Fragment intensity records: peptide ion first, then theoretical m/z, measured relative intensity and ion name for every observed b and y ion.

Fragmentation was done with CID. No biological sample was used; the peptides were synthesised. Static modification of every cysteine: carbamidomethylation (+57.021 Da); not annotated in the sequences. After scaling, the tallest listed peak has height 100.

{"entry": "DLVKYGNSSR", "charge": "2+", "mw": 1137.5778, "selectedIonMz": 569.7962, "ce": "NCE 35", "x": [229.118,328.187,349.183,406.206,456.282,463.226,512.283,520.247,619.345,683.311,811.406,910.474], "h": [16,7,2,34,29,4,28,44,11,100,40,6], "ion": ["b2","b3","y3","y7^2+","b4","y4","y9^2+","y5","b5","y6","y7","y8"]}